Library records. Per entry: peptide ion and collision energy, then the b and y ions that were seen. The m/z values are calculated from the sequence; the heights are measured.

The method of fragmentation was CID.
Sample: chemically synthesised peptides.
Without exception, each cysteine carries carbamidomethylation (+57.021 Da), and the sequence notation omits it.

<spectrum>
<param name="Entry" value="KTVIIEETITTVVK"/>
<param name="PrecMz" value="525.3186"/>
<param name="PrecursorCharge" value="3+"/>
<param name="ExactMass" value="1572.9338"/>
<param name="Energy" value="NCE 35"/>
<data>
  <p mz="246.18" I="7" assignment="y2+"/>
  <p mz="329.22" I="7" assignment="b3+"/>
  <p mz="330.72" I="11" assignment="y6++"/>
  <p mz="342.72" I="11" assignment="b6++"/>
  <p mz="345.25" I="7" assignment="y3+"/>
  <p mz="381.24" I="18" assignment="y7++"/>
  <p mz="407.24" I="11" assignment="b7++"/>
  <p mz="442.30" I="18" assignment="b4+"/>
  <p mz="445.76" I="7" assignment="y8++"/>
  <p mz="446.30" I="32" assignment="y4+"/>
  <p mz="457.76" I="46" assignment="b8++"/>
  <p mz="510.28" I="29" assignment="y9++"/>
  <p mz="514.31" I="68" assignment="b9++"/>
  <p mz="547.34" I="100" assignment="y5+"/>
  <p mz="555.39" I="29" assignment="b5+"/>
  <p mz="564.83" I="29" assignment="b10++"/>
  <p mz="566.83" I="21" assignment="y10++"/>
  <p mz="615.35" I="7" assignment="b11++"/>
  <p mz="623.37" I="7" assignment="y11++"/>
  <p mz="660.43" I="36" assignment="y6+"/>
  <p mz="664.89" I="7" assignment="b12++"/>
  <p mz="672.90" I="7" assignment="y12++"/>
  <p mz="684.43" I="18" assignment="b6+"/>
  <p mz="714.42" I="64" assignment="b13++"/>
  <p mz="723.43" I="7" assignment="y13++"/>
  <p mz="761.48" I="25" assignment="y7+"/>
  <p mz="813.47" I="14" assignment="b7+"/>
  <p mz="890.52" I="7" assignment="y8+"/>
  <p mz="914.52" I="11" assignment="b8+"/>
</data>
</spectrum>

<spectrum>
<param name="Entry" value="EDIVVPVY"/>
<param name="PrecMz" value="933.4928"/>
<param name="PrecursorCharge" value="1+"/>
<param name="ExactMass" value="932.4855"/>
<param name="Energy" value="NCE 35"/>
<data>
  <p mz="358.16" I="5" assignment="b3+"/>
  <p mz="378.20" I="62" assignment="y3+"/>
  <p mz="457.23" I="19" assignment="b4+"/>
  <p mz="477.27" I="9" assignment="y4+"/>
  <p mz="556.30" I="100" assignment="b5+"/>
  <p mz="576.34" I="2" assignment="y5+"/>
  <p mz="653.35" I="6" assignment="b6+"/>
  <p mz="752.42" I="29" assignment="b7+"/>
</data>
</spectrum>

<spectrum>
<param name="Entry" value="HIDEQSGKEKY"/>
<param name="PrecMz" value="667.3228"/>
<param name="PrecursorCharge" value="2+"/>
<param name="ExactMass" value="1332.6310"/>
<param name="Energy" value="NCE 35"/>
<data>
  <p mz="251.15" I="20" assignment="b2+"/>
  <p mz="310.18" I="7" assignment="y2+"/>
  <p mz="366.18" I="8" assignment="b3+"/>
  <p mz="439.22" I="3" assignment="y3+"/>
  <p mz="495.22" I="7" assignment="b4+"/>
  <p mz="512.74" I="8" assignment="b9++"/>
  <p mz="567.31" I="7" assignment="y4+"/>
  <p mz="576.79" I="100" assignment="b10++"/>
  <p mz="598.79" I="6" assignment="y10++"/>
  <p mz="623.28" I="7" assignment="b5+"/>
  <p mz="624.34" I="7" assignment="y5+"/>
  <p mz="710.31" I="4" assignment="b6+"/>
  <p mz="711.37" I="7" assignment="y6+"/>
  <p mz="767.33" I="4" assignment="b7+"/>
  <p mz="839.43" I="3" assignment="y7+"/>
  <p mz="895.43" I="14" assignment="b8+"/>
  <p mz="968.47" I="11" assignment="y8+"/>
  <p mz="1024.47" I="4" assignment="b9+"/>
  <p mz="1083.50" I="36" assignment="y9+"/>
  <p mz="1196.58" I="5" assignment="y10+"/>
</data>
</spectrum>

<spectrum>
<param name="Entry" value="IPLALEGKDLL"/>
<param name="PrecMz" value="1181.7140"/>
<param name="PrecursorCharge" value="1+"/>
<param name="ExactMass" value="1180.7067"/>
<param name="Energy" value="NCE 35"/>
<data>
  <p mz="395.27" I="5" assignment="b4+"/>
  <p mz="508.35" I="5" assignment="b5+"/>
  <p mz="545.33" I="4" assignment="y5+"/>
  <p mz="637.39" I="16" assignment="b6+"/>
  <p mz="674.37" I="4" assignment="y6+"/>
  <p mz="694.41" I="7" assignment="b7+"/>
  <p mz="787.46" I="6" assignment="y7+"/>
  <p mz="822.51" I="29" assignment="b8+"/>
  <p mz="858.49" I="8" assignment="y8+"/>
  <p mz="937.54" I="41" assignment="b9+"/>
  <p mz="971.58" I="4" assignment="y9+"/>
  <p mz="1050.62" I="100" assignment="b10+"/>
  <p mz="1068.63" I="13" assignment="y10+"/>
</data>
</spectrum>

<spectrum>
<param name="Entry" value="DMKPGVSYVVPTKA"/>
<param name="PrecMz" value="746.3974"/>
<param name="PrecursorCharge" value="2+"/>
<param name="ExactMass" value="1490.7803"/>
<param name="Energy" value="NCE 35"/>
<data>
  <p mz="218.15" I="1" assignment="y2+"/>
  <p mz="319.20" I="1" assignment="y3+"/>
  <p mz="375.17" I="2" assignment="b3+"/>
  <p mz="416.25" I="32" assignment="y4+"/>
  <p mz="515.32" I="7" assignment="y5+"/>
  <p mz="559.32" I="5" assignment="y11++"/>
  <p mz="614.39" I="4" assignment="y6+"/>
  <p mz="623.36" I="28" assignment="y12++"/>
  <p mz="628.31" I="5" assignment="b6+"/>
  <p mz="688.88" I="78" assignment="y13++"/>
  <p mz="701.87" I="20" assignment="b13++"/>
  <p mz="715.34" I="4" assignment="b7+"/>
  <p mz="777.45" I="2" assignment="y7+"/>
  <p mz="864.48" I="10" assignment="y8+"/>
  <p mz="878.41" I="2" assignment="b8+"/>
  <p mz="963.55" I="2" assignment="y9+"/>
  <p mz="977.48" I="6" assignment="b9+"/>
  <p mz="1020.57" I="4" assignment="y10+"/>
  <p mz="1076.54" I="42" assignment="b10+"/>
  <p mz="1117.63" I="100" assignment="y11+"/>
  <p mz="1245.72" I="1" assignment="y12+"/>
  <p mz="1274.64" I="4" assignment="b12+"/>
</data>
</spectrum>

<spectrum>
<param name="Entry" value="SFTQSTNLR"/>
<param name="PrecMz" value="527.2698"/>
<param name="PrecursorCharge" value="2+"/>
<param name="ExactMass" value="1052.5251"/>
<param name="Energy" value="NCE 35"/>
<data>
  <p mz="175.12" I="5" assignment="y1+"/>
  <p mz="235.11" I="24" assignment="b2+"/>
  <p mz="288.20" I="15" assignment="y2+"/>
  <p mz="336.16" I="16" assignment="b3+"/>
  <p mz="359.70" I="2" assignment="y6++"/>
  <p mz="410.22" I="100" assignment="y7++"/>
  <p mz="464.21" I="9" assignment="b4+"/>
  <p mz="483.75" I="3" assignment="y8++"/>
  <p mz="503.29" I="23" assignment="y4+"/>
  <p mz="551.25" I="9" assignment="b5+"/>
  <p mz="590.33" I="64" assignment="y5+"/>
  <p mz="652.29" I="5" assignment="b6+"/>
  <p mz="718.38" I="36" assignment="y6+"/>
  <p mz="766.34" I="7" assignment="b7+"/>
  <p mz="819.43" I="72" assignment="y7+"/>
  <p mz="879.42" I="7" assignment="b8+"/>
</data>
</spectrum>

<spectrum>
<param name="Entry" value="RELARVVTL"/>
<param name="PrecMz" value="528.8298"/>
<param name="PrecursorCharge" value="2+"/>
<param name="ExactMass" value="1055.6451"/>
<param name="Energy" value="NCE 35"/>
<data>
  <p mz="233.15" I="57" assignment="y2+"/>
  <p mz="286.15" I="25" assignment="b2+"/>
  <p mz="313.69" I="100" assignment="b5++"/>
  <p mz="332.22" I="4" assignment="y3+"/>
  <p mz="363.22" I="27" assignment="b6++"/>
  <p mz="386.26" I="1" assignment="y7++"/>
  <p mz="399.24" I="60" assignment="b3+"/>
  <p mz="412.76" I="70" assignment="b7++"/>
  <p mz="431.29" I="7" assignment="y4+"/>
  <p mz="450.78" I="23" assignment="y8++"/>
  <p mz="463.28" I="75" assignment="b8++"/>
  <p mz="470.27" I="15" assignment="b4+"/>
  <p mz="587.39" I="5" assignment="y5+"/>
  <p mz="626.37" I="7" assignment="b5+"/>
  <p mz="658.42" I="24" assignment="y6+"/>
  <p mz="725.44" I="1" assignment="b6+"/>
  <p mz="771.51" I="77" assignment="y7+"/>
  <p mz="824.51" I="2" assignment="b7+"/>
  <p mz="900.55" I="78" assignment="y8+"/>
  <p mz="925.56" I="2" assignment="b8+"/>
</data>
</spectrum>

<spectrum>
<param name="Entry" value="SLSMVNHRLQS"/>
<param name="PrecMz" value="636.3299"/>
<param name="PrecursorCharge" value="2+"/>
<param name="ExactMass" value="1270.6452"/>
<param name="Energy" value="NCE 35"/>
<data>
  <p mz="201.12" I="4" assignment="b2+"/>
  <p mz="234.11" I="4" assignment="y2+"/>
  <p mz="288.16" I="12" assignment="b3+"/>
  <p mz="347.19" I="3" assignment="y3+"/>
  <p mz="377.70" I="4" assignment="y6++"/>
  <p mz="419.20" I="6" assignment="b4+"/>
  <p mz="427.24" I="7" assignment="y7++"/>
  <p mz="463.24" I="10" assignment="b8++"/>
  <p mz="492.76" I="23" assignment="y8++"/>
  <p mz="503.29" I="33" assignment="y4+"/>
  <p mz="518.26" I="7" assignment="b5+"/>
  <p mz="519.78" I="19" assignment="b9++"/>
  <p mz="536.27" I="100" assignment="y9++"/>
  <p mz="583.81" I="82" assignment="b10++"/>
  <p mz="592.81" I="23" assignment="y10++"/>
  <p mz="640.35" I="3" assignment="y5+"/>
  <p mz="754.40" I="77" assignment="y6+"/>
  <p mz="769.37" I="14" assignment="b7+"/>
  <p mz="853.46" I="37" assignment="y7+"/>
  <p mz="925.47" I="16" assignment="b8+"/>
  <p mz="984.50" I="10" assignment="y8+"/>
  <p mz="1038.55" I="18" assignment="b9+"/>
  <p mz="1071.54" I="18" assignment="y9+"/>
</data>
</spectrum>

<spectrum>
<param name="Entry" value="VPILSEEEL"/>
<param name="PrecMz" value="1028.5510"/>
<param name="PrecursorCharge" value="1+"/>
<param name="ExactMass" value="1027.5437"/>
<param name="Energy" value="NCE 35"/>
<data>
  <p mz="310.21" I="2" assignment="b3+"/>
  <p mz="423.30" I="12" assignment="b4+"/>
  <p mz="510.33" I="8" assignment="b5+"/>
  <p mz="606.26" I="3" assignment="y5+"/>
  <p mz="639.37" I="18" assignment="b6+"/>
  <p mz="719.35" I="16" assignment="y6+"/>
  <p mz="768.41" I="52" assignment="b7+"/>
  <p mz="832.43" I="2" assignment="y7+"/>
  <p mz="897.46" I="100" assignment="b8+"/>
  <p mz="929.48" I="10" assignment="y8+"/>
</data>
</spectrum>

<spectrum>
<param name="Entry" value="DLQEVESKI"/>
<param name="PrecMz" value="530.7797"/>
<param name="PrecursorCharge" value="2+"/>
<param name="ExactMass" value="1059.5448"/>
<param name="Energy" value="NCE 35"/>
<data>
  <p mz="229.12" I="13" assignment="b2+"/>
  <p mz="260.20" I="6" assignment="y2+"/>
  <p mz="288.17" I="1" assignment="y5++"/>
  <p mz="347.23" I="19" assignment="y3+"/>
  <p mz="357.18" I="11" assignment="b3+"/>
  <p mz="416.72" I="29" assignment="y7++"/>
  <p mz="465.23" I="100" assignment="b8++"/>
  <p mz="473.27" I="20" assignment="y8++"/>
  <p mz="476.27" I="25" assignment="y4+"/>
  <p mz="486.22" I="23" assignment="b4+"/>
  <p mz="575.34" I="16" assignment="y5+"/>
  <p mz="585.29" I="51" assignment="b5+"/>
  <p mz="704.38" I="34" assignment="y6+"/>
  <p mz="714.33" I="30" assignment="b6+"/>
  <p mz="801.36" I="21" assignment="b7+"/>
  <p mz="832.44" I="28" assignment="y7+"/>
  <p mz="929.46" I="72" assignment="b8+"/>
</data>
</spectrum>

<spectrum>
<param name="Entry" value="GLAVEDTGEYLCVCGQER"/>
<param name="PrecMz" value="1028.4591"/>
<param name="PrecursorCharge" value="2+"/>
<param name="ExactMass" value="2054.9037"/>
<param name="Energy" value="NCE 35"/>
<data>
  <p mz="304.16" I="3" assignment="y2+"/>
  <p mz="341.22" I="3" assignment="b4+"/>
  <p mz="432.22" I="2" assignment="y3+"/>
  <p mz="470.26" I="2" assignment="b5+"/>
  <p mz="489.24" I="16" assignment="y4+"/>
  <p mz="585.29" I="4" assignment="b6+"/>
  <p mz="649.27" I="57" assignment="y5+"/>
  <p mz="657.28" I="1" assignment="y10++"/>
  <p mz="686.34" I="7" assignment="b7+"/>
  <p mz="736.32" I="2" assignment="y12++"/>
  <p mz="743.36" I="5" assignment="b8+"/>
  <p mz="748.34" I="30" assignment="y6+"/>
  <p mz="858.35" I="4" assignment="y14++"/>
  <p mz="872.40" I="18" assignment="b9+"/>
  <p mz="907.89" I="14" assignment="y15++"/>
  <p mz="908.37" I="100" assignment="y7+"/>
  <p mz="943.41" I="7" assignment="y16++"/>
  <p mz="999.95" I="2" assignment="y17++"/>
  <p mz="1021.46" I="34" assignment="y8+"/>
  <p mz="1035.46" I="3" assignment="b10+"/>
  <p mz="1148.55" I="35" assignment="b11+"/>
  <p mz="1184.52" I="51" assignment="y9+"/>
  <p mz="1308.58" I="15" assignment="b12+"/>
  <p mz="1313.56" I="14" assignment="y10+"/>
  <p mz="1370.58" I="38" assignment="y11+"/>
  <p mz="1407.65" I="26" assignment="b13+"/>
  <p mz="1471.63" I="19" assignment="y12+"/>
  <p mz="1567.68" I="10" assignment="b14+"/>
  <p mz="1586.66" I="15" assignment="y13+"/>
  <p mz="1624.70" I="2" assignment="b15+"/>
  <p mz="1715.70" I="11" assignment="y14+"/>
  <p mz="1752.76" I="4" assignment="b16+"/>
  <p mz="1881.80" I="5" assignment="b17+"/>
</data>
</spectrum>

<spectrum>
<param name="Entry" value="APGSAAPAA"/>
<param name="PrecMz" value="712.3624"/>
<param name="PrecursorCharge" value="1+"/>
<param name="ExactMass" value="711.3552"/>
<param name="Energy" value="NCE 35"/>
<data>
  <p mz="226.12" I="1" assignment="b3+"/>
  <p mz="258.14" I="11" assignment="y3+"/>
  <p mz="313.15" I="5" assignment="b4+"/>
  <p mz="329.18" I="8" assignment="y4+"/>
  <p mz="384.19" I="17" assignment="b5+"/>
  <p mz="455.22" I="100" assignment="b6+"/>
  <p mz="544.27" I="2" assignment="y7+"/>
  <p mz="552.28" I="4" assignment="b7+"/>
  <p mz="623.31" I="21" assignment="b8+"/>
  <p mz="641.33" I="5" assignment="y8+"/>
</data>
</spectrum>

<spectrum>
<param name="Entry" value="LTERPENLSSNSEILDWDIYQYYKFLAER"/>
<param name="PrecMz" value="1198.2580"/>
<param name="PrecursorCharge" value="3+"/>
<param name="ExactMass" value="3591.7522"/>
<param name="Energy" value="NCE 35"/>
<data>
  <p mz="363.69" I="2" assignment="b6++"/>
  <p mz="375.20" I="6" assignment="y3+"/>
  <p mz="382.23" I="2" assignment="y6++"/>
  <p mz="477.26" I="2" assignment="b8++"/>
  <p mz="488.28" I="9" assignment="y4+"/>
  <p mz="500.28" I="9" assignment="b4+"/>
  <p mz="520.77" I="2" assignment="b9++"/>
  <p mz="545.29" I="4" assignment="y8++"/>
  <p mz="564.29" I="2" assignment="b10++"/>
  <p mz="597.34" I="13" assignment="b5+"/>
  <p mz="609.32" I="4" assignment="y9++"/>
  <p mz="621.31" I="3" assignment="b11++"/>
  <p mz="635.35" I="40" assignment="y5+"/>
  <p mz="664.83" I="6" assignment="b12++"/>
  <p mz="690.85" I="15" assignment="y10++"/>
  <p mz="726.38" I="14" assignment="b6+"/>
  <p mz="729.35" I="8" assignment="b13++"/>
  <p mz="747.39" I="43" assignment="y11++"/>
  <p mz="763.45" I="38" assignment="y6+"/>
  <p mz="785.89" I="8" assignment="b14++"/>
  <p mz="804.91" I="16" assignment="y12++"/>
  <p mz="840.42" I="15" assignment="b7+"/>
  <p mz="842.43" I="10" assignment="b15++"/>
  <p mz="897.95" I="100" assignment="y13++"/>
  <p mz="899.94" I="22" assignment="b16++"/>
  <p mz="926.51" I="51" assignment="y7+"/>
  <p mz="953.51" I="26" assignment="b8+"/>
  <p mz="955.46" I="28" assignment="y14++"/>
  <p mz="992.98" I="16" assignment="b17++"/>
  <p mz="1012.00" I="15" assignment="y15++"/>
  <p mz="1040.54" I="34" assignment="b9+"/>
  <p mz="1050.50" I="15" assignment="b18++"/>
  <p mz="1068.54" I="25" assignment="y16++"/>
  <p mz="1089.57" I="71" assignment="y8+"/>
  <p mz="1107.04" I="15" assignment="b19++"/>
  <p mz="1127.57" I="23" assignment="b10+"/>
  <p mz="1133.06" I="14" assignment="y17++"/>
  <p mz="1176.58" I="46" assignment="y18++"/>
  <p mz="1217.63" I="50" assignment="y9+"/>
  <p mz="1233.60" I="8" assignment="y19++"/>
  <p mz="1241.61" I="18" assignment="b11+"/>
  <p mz="1252.60" I="11" assignment="b21++"/>
  <p mz="1277.12" I="3" assignment="y20++"/>
  <p mz="1320.63" I="4" assignment="y21++"/>
  <p mz="1328.64" I="13" assignment="b12+"/>
  <p mz="1334.13" I="5" assignment="b22++"/>
  <p mz="1377.18" I="7" assignment="y22++"/>
  <p mz="1380.69" I="84" assignment="y10+"/>
  <p mz="1415.66" I="7" assignment="b23++"/>
  <p mz="1434.20" I="9" assignment="y23++"/>
  <p mz="1457.69" I="37" assignment="b13+"/>
  <p mz="1479.71" I="4" assignment="b24++"/>
  <p mz="1493.78" I="25" assignment="y11+"/>
  <p mz="1498.72" I="5" assignment="y24++"/>
  <p mz="1547.25" I="8" assignment="y25++"/>
  <p mz="1553.25" I="21" assignment="b25++"/>
  <p mz="1570.77" I="26" assignment="b14+"/>
  <p mz="1608.81" I="30" assignment="y12+"/>
  <p mz="1609.79" I="48" assignment="b26++"/>
  <p mz="1625.30" I="4" assignment="y26++"/>
  <p mz="1645.31" I="1" assignment="b27++"/>
  <p mz="1683.85" I="15" assignment="b15+"/>
  <p mz="1689.82" I="3" assignment="y27++"/>
  <p mz="1709.83" I="6" assignment="b28++"/>
  <p mz="1740.34" I="2" assignment="y28++"/>
  <p mz="1794.89" I="14" assignment="y13+"/>
  <p mz="1798.88" I="43" assignment="b16+"/>
  <p mz="1909.91" I="11" assignment="y14+"/>
  <p mz="1984.96" I="5" assignment="b17+"/>
</data>
</spectrum>